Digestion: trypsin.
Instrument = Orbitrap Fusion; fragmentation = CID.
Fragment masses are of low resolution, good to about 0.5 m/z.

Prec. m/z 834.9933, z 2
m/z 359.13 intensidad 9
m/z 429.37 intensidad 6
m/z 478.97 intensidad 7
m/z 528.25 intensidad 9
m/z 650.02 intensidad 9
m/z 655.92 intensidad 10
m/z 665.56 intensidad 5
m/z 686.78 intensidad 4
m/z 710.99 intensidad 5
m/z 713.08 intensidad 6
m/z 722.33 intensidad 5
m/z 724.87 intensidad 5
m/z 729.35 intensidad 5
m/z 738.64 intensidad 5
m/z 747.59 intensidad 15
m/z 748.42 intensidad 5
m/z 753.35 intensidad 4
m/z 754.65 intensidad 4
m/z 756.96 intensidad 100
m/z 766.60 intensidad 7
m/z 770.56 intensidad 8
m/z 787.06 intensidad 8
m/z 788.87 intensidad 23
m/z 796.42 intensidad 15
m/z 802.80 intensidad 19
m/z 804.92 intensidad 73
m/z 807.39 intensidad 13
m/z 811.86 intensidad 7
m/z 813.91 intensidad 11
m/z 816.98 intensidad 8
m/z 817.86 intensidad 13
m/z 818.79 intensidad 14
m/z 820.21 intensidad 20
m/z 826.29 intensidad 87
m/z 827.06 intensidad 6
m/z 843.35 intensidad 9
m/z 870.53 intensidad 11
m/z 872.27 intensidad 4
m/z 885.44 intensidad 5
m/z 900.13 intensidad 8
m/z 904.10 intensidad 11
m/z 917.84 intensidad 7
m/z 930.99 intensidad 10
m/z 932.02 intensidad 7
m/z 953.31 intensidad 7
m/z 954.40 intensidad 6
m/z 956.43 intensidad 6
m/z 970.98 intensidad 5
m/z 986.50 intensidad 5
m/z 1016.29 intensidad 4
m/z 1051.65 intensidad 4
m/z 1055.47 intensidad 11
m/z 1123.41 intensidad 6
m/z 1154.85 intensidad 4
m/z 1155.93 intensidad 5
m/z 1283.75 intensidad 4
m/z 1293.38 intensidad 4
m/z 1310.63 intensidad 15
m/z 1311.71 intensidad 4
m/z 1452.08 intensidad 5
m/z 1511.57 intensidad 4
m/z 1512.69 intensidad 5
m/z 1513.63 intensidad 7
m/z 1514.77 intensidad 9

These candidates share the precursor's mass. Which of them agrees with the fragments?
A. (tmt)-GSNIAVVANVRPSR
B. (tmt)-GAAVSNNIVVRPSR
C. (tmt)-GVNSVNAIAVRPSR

B. Number of matched b and y ions: 7 for A, 13 for B and 8 for C.

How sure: 90%
Peaks accounted for: 359.13 -> y3, 528.25 -> b4, 729.35 -> b6, 843.35 -> b7, 956.43 -> b8, 1055.47 -> b9, 1310.63 -> b11, 655.92 -> b11++